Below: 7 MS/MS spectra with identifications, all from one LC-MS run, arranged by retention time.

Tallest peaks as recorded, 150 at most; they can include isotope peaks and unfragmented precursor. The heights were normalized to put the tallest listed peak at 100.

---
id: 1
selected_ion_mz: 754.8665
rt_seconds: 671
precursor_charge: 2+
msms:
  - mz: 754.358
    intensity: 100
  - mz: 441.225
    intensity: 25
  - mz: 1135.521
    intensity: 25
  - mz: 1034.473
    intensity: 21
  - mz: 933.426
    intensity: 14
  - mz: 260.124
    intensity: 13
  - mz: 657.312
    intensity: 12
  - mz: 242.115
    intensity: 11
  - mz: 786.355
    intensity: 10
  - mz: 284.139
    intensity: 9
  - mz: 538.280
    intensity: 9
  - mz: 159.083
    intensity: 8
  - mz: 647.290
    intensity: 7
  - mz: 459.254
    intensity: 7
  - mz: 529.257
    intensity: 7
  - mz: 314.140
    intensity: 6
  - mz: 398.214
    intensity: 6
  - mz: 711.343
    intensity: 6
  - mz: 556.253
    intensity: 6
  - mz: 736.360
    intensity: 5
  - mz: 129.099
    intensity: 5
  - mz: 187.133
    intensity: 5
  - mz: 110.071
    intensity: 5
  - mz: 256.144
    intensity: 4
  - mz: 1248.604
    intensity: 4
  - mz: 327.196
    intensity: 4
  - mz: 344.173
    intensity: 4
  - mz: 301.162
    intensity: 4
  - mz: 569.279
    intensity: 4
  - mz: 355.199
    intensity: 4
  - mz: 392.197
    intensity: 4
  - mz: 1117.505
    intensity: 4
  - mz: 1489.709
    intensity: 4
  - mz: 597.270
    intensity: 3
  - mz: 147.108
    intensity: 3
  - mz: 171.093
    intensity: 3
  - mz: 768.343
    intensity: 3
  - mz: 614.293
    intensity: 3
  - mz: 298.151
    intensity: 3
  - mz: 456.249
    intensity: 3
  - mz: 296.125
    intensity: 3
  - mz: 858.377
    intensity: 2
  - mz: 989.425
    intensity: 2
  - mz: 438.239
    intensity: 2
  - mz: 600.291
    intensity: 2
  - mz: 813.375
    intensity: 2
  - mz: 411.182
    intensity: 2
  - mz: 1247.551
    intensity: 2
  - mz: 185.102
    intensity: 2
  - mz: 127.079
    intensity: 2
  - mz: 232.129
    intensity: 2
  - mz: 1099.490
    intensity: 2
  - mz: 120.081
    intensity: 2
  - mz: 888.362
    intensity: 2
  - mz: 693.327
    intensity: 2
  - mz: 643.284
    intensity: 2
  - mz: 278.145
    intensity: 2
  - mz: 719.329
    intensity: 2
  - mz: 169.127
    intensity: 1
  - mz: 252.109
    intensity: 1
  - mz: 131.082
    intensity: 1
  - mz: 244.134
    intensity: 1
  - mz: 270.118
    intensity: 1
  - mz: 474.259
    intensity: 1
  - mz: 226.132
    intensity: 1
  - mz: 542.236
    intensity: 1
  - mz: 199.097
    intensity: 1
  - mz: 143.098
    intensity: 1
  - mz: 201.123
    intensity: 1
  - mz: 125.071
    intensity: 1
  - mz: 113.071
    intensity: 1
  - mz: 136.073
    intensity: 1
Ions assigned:
| m/z | ion |
|---|---|
| 392.197 | y3 |
| 529.257 | y4 |
| 600.291 | y5 |
| 657.312 | y6 |
| 786.355 | y7 |
| 933.426 | y8 |
| 1034.473 | y9 |
| 1135.521 | y10 |
| 1248.604 | y11 |
| 260.124 | b3 |
| 474.259 | b5 |
| 768.343 | y7-H2O |
| 1117.505 | y10-H2O |
| 242.115 | b3-H2O |
| 355.199 | b4-H2O |
| 456.249 | b5-H2O |
| 131.082 | a2 |
| 232.129 | a3 |
| 252.109 | int(HN) |
| 110.071 | immonium H |
| 120.081 | immonium F |
Top hit: TGTLTTFEGAHNMK isolated at M+1
P(correct): 0.99

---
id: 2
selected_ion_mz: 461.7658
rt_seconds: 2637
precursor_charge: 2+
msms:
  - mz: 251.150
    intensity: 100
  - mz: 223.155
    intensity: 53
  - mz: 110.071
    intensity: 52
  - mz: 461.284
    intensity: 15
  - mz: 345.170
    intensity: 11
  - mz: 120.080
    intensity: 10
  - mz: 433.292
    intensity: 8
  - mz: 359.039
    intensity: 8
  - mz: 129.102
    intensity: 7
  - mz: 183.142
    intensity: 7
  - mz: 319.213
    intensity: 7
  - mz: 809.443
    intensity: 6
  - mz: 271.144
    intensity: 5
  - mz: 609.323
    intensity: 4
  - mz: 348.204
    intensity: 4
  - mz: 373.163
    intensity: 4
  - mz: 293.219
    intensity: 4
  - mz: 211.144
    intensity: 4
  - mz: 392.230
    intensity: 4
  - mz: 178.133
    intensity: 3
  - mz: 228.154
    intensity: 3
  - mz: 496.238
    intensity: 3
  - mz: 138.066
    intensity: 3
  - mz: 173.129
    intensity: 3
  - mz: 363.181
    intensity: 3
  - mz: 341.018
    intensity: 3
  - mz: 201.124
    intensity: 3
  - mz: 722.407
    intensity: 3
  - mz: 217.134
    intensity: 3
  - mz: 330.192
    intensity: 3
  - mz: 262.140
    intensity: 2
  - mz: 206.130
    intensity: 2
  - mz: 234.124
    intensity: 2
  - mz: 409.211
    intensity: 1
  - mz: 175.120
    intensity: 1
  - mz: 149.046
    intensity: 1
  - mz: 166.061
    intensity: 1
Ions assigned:
| m/z | ion |
|---|---|
| 262.140 | y2 |
| 409.211 | y3 |
| 496.238 | y4 |
| 609.323 | y5 |
| 722.407 | y6 |
| 809.443 | y7 |
| 201.124 | b2 |
| 129.102 | y1-H2O |
| 173.129 | a2 |
| 120.080 | immonium F |
Top hit: ISILSFDK
P(correct): 0.90

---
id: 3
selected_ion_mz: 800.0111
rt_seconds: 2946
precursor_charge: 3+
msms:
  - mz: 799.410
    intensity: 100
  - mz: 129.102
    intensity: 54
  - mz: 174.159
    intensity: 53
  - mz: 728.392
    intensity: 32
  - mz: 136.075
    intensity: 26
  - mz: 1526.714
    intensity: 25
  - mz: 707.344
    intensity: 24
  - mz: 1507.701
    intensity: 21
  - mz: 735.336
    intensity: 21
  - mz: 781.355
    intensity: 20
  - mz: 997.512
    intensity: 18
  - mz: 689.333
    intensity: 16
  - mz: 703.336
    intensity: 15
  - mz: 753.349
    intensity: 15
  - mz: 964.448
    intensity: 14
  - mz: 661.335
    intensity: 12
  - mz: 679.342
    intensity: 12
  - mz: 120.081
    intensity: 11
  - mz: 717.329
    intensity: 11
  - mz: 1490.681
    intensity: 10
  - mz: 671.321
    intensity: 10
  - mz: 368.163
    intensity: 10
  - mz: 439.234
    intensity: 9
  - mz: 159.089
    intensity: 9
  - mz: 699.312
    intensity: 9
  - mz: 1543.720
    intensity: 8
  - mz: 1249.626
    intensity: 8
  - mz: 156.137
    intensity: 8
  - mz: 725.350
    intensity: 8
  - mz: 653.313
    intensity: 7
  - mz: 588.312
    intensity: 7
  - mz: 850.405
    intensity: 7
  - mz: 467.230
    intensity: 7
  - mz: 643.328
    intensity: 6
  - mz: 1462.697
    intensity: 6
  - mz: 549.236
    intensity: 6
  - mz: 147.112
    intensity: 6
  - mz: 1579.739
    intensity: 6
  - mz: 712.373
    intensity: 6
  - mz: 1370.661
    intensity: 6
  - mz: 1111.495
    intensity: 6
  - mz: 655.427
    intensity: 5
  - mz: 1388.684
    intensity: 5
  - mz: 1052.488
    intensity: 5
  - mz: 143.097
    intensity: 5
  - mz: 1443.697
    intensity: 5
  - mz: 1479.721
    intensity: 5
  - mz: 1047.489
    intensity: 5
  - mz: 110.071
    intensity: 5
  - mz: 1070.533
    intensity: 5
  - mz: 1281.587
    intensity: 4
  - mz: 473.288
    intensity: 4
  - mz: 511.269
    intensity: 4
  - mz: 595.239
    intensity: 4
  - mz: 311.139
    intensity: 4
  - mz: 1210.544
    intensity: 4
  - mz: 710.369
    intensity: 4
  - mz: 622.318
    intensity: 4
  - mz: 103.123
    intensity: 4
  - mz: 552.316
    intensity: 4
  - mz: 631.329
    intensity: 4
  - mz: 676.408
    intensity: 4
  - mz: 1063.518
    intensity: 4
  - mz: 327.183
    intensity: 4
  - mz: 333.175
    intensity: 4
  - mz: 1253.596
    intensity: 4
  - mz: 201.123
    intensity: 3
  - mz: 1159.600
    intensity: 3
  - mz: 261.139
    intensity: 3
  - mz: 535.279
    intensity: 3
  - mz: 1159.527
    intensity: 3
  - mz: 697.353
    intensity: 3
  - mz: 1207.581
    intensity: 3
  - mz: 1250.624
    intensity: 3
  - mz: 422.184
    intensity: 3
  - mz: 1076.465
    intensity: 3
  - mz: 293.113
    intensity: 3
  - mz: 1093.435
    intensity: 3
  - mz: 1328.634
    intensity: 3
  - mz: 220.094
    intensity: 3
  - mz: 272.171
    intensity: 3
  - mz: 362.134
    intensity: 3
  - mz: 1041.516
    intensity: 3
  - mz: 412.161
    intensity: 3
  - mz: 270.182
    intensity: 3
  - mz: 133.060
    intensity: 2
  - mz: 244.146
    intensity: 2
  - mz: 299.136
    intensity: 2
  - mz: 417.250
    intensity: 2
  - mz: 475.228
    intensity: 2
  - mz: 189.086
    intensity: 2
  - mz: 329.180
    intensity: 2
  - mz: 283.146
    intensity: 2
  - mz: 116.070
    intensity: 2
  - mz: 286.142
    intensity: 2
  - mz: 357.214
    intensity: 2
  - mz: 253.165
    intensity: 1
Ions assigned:
| m/z | ion |
|---|---|
| 473.288 | y4 |
| 588.312 | y5 |
| 703.336 | y6 |
| 850.405 | y7 |
| 964.448 | y8 |
| 1281.587 | y11 |
| 286.142 | y5-NH3++ |
| 1047.489 | y9-CH4SO |
| 689.333 | y12-NH3++ |
| 362.134 | b3-H2O |
| 189.086 | a2 |
| 120.081 | immonium F |
| 136.075 | immonium Y |
Top hit: ESYYEEDSLGLM(ox)NFDDAVQR isolated at M+1
P(correct): 0.90

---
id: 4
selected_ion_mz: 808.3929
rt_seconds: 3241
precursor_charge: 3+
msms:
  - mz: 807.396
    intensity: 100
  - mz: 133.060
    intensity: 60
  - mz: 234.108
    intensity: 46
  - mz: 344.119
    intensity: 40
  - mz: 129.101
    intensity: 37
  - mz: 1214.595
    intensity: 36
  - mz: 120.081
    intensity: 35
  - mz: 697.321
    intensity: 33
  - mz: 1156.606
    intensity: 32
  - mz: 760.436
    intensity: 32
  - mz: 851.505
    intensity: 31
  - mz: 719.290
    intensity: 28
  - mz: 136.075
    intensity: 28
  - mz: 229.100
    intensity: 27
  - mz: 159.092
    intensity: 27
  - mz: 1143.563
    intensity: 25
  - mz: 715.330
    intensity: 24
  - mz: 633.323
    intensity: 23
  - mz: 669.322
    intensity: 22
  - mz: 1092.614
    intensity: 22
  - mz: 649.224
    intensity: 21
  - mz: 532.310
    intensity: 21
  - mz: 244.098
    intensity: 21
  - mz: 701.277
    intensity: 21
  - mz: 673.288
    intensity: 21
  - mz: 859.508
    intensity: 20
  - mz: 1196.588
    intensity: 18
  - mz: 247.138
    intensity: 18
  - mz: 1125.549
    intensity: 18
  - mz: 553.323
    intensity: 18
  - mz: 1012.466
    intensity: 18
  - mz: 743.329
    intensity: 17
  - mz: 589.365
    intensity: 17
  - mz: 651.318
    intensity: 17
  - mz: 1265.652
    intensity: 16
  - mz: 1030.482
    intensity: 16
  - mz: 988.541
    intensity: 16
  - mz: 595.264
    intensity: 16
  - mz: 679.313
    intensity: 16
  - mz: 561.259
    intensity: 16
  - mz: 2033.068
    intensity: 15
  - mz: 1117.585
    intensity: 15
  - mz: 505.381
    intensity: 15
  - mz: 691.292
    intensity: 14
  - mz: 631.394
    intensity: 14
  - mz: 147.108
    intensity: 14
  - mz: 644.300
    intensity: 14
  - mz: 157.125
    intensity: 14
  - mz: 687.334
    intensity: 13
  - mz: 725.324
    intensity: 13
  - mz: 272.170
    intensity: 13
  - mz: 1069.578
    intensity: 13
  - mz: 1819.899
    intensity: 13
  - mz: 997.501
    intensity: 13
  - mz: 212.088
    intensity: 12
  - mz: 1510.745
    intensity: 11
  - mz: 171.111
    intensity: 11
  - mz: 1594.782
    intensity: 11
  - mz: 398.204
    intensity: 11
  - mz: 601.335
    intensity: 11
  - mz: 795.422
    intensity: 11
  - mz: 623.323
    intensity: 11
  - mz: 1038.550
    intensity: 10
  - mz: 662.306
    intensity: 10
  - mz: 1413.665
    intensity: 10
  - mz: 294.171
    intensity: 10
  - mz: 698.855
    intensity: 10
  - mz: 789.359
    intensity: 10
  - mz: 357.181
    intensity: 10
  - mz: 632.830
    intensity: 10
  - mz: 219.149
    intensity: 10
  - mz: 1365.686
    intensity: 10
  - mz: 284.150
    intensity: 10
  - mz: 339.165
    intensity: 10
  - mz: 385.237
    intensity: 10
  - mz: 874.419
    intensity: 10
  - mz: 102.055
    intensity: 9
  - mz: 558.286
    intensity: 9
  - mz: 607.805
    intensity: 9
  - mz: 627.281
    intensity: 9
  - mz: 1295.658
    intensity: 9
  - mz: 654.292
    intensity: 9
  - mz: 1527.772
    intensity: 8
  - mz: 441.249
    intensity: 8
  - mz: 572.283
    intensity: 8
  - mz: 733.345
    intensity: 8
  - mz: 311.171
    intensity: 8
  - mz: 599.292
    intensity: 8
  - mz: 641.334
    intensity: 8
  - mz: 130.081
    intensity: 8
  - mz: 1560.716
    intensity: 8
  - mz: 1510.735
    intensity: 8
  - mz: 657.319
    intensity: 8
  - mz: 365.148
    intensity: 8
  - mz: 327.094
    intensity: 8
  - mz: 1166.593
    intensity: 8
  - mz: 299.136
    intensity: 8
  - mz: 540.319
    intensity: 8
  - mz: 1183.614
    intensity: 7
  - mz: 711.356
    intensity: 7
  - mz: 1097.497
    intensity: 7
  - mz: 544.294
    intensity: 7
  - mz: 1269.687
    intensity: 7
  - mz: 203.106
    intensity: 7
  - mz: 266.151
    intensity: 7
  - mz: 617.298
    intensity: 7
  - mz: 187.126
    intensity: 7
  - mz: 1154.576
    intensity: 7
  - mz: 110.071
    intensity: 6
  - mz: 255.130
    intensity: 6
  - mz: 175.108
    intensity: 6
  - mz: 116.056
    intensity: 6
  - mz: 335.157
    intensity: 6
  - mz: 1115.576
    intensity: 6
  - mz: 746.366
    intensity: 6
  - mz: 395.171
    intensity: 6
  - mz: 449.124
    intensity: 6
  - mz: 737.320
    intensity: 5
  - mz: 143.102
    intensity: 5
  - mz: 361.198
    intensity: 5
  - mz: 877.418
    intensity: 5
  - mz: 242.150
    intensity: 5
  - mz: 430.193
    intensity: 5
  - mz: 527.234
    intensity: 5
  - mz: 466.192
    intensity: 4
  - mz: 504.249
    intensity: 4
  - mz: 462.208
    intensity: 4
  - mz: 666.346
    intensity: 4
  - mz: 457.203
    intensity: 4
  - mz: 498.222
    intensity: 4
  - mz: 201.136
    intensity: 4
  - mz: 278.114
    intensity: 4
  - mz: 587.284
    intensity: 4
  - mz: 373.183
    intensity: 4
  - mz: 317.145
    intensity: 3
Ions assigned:
| m/z | ion |
|---|---|
| 133.060 | y1 |
| 234.108 | y2 |
| 335.157 | y3 |
| 498.222 | y4 |
| 244.098 | b2 |
| 357.181 | b3 |
| 504.249 | b4 |
| 651.318 | b5 |
| 1030.482 | b8 |
| 1143.563 | b9 |
| 572.283 | b9++ |
| 1214.595 | b10 |
| 607.805 | b10++ |
| 317.145 | y3-H2O |
| 877.418 | y8-H2O |
| 339.165 | b3-H2O |
| 1012.466 | b8-H2O |
| 1125.549 | b9-H2O |
| 1196.588 | b10-H2O |
| 599.292 | b10-NH3++ |
| 1295.658 | b11-H2O |
| 698.855 | b12-H2O++ |
| 1510.745 | b13-H2O |
| 102.055 | a1 |
| 623.323 | a5 |
| 1115.576 | a9 |
| 311.171 | int(NPV) |
| 365.148 | int(SNY) |
| 398.204 | int(NPVS) |
| 466.192 | int(SNYT) |
| 110.071 | immonium H |
| 120.081 | immonium F |
| 136.075 | immonium Y |
Top hit: ENLFFNHQLAVTNPVSNYTTN
P(correct): 0.90

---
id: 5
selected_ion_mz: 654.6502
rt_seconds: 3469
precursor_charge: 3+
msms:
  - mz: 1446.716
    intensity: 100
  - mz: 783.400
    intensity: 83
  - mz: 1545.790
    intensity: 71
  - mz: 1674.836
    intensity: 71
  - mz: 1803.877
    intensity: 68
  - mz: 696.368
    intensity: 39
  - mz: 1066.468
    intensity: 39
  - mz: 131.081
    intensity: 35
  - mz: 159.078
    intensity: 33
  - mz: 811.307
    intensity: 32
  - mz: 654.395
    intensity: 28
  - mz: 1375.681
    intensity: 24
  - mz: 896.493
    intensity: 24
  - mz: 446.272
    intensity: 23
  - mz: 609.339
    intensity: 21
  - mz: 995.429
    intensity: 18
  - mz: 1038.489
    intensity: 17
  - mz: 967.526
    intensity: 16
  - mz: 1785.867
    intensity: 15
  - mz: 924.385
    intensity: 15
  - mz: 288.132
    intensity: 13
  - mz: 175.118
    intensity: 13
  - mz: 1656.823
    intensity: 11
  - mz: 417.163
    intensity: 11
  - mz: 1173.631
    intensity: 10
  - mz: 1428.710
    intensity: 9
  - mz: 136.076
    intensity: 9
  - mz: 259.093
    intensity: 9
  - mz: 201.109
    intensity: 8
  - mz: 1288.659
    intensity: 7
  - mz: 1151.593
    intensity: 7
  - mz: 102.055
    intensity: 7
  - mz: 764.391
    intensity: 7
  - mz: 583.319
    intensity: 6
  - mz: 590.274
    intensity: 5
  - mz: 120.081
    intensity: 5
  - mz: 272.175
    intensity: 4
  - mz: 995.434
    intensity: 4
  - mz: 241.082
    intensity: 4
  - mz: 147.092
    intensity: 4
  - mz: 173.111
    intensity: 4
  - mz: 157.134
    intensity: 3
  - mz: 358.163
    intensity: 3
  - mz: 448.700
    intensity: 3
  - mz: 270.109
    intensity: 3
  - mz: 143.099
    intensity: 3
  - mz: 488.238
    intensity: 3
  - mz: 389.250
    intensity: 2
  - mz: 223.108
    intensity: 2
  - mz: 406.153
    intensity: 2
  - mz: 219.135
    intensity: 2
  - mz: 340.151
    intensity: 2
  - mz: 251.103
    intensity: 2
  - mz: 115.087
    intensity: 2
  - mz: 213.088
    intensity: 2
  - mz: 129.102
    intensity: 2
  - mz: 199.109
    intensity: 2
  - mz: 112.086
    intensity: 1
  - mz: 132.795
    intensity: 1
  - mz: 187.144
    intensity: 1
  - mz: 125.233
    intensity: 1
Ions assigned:
| m/z | ion |
|---|---|
| 175.118 | y1 |
| 389.250 | y3 |
| 446.272 | y4 |
| 609.339 | y5 |
| 696.368 | y6 |
| 783.400 | y7 |
| 896.493 | y8 |
| 967.526 | y9 |
| 1288.659 | y12 |
| 1375.681 | y13 |
| 1446.716 | y14 |
| 1545.790 | y15 |
| 1674.836 | y16 |
| 1803.877 | y17 |
| 159.078 | b2 |
| 417.163 | b4 |
| 811.307 | b8 |
| 924.385 | b9 |
| 995.429 | b10 |
| 1066.468 | b11 |
| 1428.710 | y14-H2O |
| 764.391 | y15-H2O++ |
| 1656.823 | y16-H2O |
| 1785.867 | y17-H2O |
| 270.109 | b3-H2O |
| 131.081 | a2 |
| 223.108 | int(SY-CO) |
| 241.082 | int(EE-H2O) |
| 251.103 | int(SY) |
| 259.093 | int(EE) |
| 340.151 | int(EEV-H2O) |
| 358.163 | int(EEV) |
| 102.055 | immonium E |
| 112.086 | immonium R-NH3 |
| 136.076 | immonium Y |
Top hit: SAEEVASDIAALSSYGTIR with a sodium ion in place of a proton (+21.982 Da) (unlocalised)
P(correct): 0.90

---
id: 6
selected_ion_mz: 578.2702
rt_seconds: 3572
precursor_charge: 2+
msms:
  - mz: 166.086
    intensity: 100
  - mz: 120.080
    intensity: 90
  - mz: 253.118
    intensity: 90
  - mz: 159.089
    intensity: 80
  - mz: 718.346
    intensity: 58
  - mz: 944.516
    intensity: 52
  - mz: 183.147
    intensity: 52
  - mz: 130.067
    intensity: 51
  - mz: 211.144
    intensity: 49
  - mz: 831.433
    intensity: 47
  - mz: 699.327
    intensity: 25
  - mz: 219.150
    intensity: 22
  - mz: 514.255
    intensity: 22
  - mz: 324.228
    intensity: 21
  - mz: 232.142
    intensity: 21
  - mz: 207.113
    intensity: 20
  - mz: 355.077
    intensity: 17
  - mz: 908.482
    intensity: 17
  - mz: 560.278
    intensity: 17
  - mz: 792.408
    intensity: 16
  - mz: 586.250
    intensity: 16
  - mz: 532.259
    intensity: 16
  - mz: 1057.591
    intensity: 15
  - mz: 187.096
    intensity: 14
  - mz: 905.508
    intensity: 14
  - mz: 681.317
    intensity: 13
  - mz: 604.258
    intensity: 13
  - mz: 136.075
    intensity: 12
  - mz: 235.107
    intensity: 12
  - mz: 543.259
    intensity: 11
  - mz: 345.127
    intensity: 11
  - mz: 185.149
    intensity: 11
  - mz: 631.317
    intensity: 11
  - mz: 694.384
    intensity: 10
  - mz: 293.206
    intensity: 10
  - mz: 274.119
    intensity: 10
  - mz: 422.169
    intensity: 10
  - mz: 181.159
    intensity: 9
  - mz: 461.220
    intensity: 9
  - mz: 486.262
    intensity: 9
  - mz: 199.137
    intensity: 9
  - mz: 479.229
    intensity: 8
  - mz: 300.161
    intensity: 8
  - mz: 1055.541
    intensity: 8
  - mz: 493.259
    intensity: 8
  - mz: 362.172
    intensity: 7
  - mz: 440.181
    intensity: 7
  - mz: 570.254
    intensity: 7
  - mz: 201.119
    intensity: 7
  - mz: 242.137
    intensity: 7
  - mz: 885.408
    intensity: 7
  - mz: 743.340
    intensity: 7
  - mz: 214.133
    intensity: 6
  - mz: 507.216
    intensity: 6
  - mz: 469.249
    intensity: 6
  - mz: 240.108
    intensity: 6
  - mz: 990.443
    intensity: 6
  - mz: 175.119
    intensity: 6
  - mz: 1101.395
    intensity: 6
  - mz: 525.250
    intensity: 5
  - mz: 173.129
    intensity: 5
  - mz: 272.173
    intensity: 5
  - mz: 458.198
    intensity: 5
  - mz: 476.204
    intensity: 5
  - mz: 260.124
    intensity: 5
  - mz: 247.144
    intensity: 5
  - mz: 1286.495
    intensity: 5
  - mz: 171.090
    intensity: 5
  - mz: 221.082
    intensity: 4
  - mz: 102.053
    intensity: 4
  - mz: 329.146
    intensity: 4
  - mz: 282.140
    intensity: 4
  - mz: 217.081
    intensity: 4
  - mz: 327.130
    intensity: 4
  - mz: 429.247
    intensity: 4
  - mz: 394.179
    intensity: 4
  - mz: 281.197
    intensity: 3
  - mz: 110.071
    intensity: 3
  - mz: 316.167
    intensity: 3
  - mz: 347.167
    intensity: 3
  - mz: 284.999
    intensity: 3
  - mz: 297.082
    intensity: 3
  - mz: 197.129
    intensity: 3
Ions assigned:
| m/z | ion |
|---|---|
| 166.086 | y1 |
| 253.118 | y2 |
| 260.124 | b3 |
| 476.204 | b5 |
| 604.258 | b6 |
| 990.443 | b9 |
| 235.107 | y2-H2O |
| 329.146 | b4-H2O |
| 586.250 | b6-H2O |
| 699.327 | b7-H2O |
| 885.408 | b8-H2O |
| 102.053 | immonium E |
| 120.080 | immonium F |
| 159.089 | immonium W |
Top hit: TGTSEQLWSF
P(correct): 0.99

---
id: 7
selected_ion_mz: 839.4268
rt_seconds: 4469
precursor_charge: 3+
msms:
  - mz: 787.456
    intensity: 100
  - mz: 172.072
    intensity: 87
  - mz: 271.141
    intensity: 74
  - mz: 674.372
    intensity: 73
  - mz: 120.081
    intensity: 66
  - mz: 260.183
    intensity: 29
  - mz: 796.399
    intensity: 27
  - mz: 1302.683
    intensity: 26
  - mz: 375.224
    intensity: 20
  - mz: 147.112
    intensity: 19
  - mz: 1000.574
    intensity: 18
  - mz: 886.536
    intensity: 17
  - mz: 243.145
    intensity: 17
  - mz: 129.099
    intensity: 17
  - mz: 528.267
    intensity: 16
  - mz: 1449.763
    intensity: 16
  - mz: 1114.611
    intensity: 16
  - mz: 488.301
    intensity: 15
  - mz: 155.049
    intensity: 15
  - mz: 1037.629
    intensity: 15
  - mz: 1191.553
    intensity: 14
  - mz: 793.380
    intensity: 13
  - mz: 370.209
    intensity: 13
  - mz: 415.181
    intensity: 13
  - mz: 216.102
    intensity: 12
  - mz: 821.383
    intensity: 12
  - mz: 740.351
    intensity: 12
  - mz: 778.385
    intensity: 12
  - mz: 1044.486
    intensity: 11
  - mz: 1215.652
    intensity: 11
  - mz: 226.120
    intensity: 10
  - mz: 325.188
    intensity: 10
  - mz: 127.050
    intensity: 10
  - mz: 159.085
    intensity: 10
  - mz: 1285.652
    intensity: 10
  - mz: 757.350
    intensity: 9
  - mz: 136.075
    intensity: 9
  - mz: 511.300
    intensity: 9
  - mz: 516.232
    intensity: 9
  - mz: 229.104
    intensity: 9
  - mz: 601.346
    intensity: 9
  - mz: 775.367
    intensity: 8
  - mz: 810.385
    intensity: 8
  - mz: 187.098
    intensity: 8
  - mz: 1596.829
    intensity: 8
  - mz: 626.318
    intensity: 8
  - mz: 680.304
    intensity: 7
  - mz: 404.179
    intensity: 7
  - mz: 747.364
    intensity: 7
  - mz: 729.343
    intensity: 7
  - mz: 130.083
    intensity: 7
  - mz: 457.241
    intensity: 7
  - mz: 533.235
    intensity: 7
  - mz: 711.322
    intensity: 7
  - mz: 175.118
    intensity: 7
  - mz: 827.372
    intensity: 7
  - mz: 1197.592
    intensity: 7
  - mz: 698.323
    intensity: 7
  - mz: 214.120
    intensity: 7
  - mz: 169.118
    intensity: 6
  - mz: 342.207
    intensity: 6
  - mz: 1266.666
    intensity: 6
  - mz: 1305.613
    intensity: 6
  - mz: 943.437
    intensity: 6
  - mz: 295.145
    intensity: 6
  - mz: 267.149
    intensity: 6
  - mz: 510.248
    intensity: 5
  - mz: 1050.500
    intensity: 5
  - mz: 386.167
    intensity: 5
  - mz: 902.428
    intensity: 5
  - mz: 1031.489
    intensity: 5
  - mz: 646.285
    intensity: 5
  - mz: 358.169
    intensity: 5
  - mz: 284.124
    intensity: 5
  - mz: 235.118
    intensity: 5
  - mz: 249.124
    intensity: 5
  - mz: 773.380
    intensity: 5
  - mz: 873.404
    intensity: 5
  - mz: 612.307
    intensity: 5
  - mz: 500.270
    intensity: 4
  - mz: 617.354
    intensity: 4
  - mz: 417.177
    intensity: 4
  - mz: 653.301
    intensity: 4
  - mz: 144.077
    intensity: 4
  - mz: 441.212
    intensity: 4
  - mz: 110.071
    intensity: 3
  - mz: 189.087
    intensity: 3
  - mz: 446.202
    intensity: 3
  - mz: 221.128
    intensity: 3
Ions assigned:
| m/z | ion |
|---|---|
| 147.112 | y1 |
| 375.224 | y3 |
| 617.354 | y5 |
| 674.372 | y6 |
| 787.456 | y7 |
| 1000.574 | y9 |
| 1114.611 | y10 |
| 1215.652 | y11 |
| 1302.683 | y12 |
| 1449.763 | y13 |
| 1596.829 | y14 |
| 172.072 | b2 |
| 271.141 | b3 |
| 370.209 | b4 |
| 457.241 | b5 |
| 773.380 | b8 |
| 1285.652 | y12-NH3 |
| 902.428 | b9-H2O |
| 1050.500 | b10-NH3 |
| 144.077 | a2 |
| 243.145 | a3 |
| 189.087 | int(ST) |
| 214.120 | int(NV) |
| 221.128 | int(TF-CO) |
| 249.124 | int(TF) |
| 267.149 | int(FF-CO) |
| 295.145 | int(FF) |
| 404.179 | int(STNT) |
| 415.181 | int(GEID) |
| 417.177 | int(STNN) |
| 120.081 | immonium F |
Top hit: GNVVSTNTFFFSTNNVIGEIDIK
P(correct): 0.99

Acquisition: Peptides were produced with trypsin as the protease.